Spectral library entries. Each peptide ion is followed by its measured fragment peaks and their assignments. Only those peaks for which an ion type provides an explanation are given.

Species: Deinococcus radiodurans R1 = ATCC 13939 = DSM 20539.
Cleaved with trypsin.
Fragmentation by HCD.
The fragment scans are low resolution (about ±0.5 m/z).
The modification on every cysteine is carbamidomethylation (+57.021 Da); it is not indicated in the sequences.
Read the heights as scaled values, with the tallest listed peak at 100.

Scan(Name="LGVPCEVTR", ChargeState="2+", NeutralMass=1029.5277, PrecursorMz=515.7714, msms=[(171.25, 17, "b2"), (175.17, 16, "y1"), (270.21, 10, "b3"), (375.29, 5, "y3"), (381.39, 49, "y6^2"), (459.39, 13, "y8^2"), (486.33, 4, "y4-H2O"), (504.36, 10, "y4"), (664.49, 30, "y5"), (761.47, 100, "y6"), (762.53, 20, "y6 isotope"), (917.61, 10, "y8")])
Confidence: confident, 99%

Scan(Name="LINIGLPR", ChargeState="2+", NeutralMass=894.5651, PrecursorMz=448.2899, msms=[(175.20, 7, "y1"), (199.20, 72, "a2"), (227.30, 29, "b2"), (255.25, 16, "y2-NH3"), (272.25, 11, "y2"), (341.28, 14, "b3"), (385.39, 9, "y3"), (442.38, 58, "y4"), (443.47, 4, "y4 isotope"), (555.42, 26, "y5"), (652.44, 4, "y6-NH3"), (669.55, 100, "y6"), (670.50, 12, "y6 isotope")])
Confidence: confident, 99%

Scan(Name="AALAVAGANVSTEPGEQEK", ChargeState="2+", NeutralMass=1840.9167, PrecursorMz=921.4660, msms=[(256.09, 49, "b3"), (426.28, 80, "b5"), (469.40, 24, "a6"), (526.50, 25, "a7"), (609.27, 56, "y11^2"), (687.43, 100, "y6"), (739.58, 29, "b9"), (917.51, 41, "y8"), (1004.67, 64, "y9"), (1008.76, 20, "b12-H2O"), (1103.78, 42, "y10"), (1217.68, 49, "y11"), (1416.88, 20, "y14")])
Confidence: confident, 99%

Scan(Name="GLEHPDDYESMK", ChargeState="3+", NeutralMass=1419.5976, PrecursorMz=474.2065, msms=[(129.14, 17, "y1-H2O"), (136.11, 20, "imm(Y)"), (143.20, 100, "a2"), (147.21, 18, "y1"), (171.15, 12, "b2"), (278.22, 4, "y2"), (365.29, 9, "y3"), (476.25, 11, "y4-H2O"), (492.58, 11, "y8^2"), (494.27, 6, "y4"), (616.96, 13, "y10-H2O^2"), (625.92, 14, "y10^2"), (657.38, 4, "y5"), (764.40, 6, "b7"), (887.53, 6, "y7"), (984.56, 78, "y8"), (985.59, 17, "y8 isotope")])
Confidence: confident, 99%

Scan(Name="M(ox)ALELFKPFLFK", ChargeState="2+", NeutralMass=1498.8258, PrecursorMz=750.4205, msms=[(129.20, 37, "y1-H2O"), (147.13, 70, "y1"), (219.04, 54, "b2"), (294.28, 84, "y2"), (314.18, 32, "b3-H2O"), (332.21, 97, "b3"), (461.28, 42, "b4"), (651.49, 80, "y5"), (652.55, 44, "y5 isotope"), (779.62, 77, "y6"), (1039.71, 28, "y8"), (1168.89, 100, "y9"), (1353.06, 30, "y11")])
Confidence: confident, 99%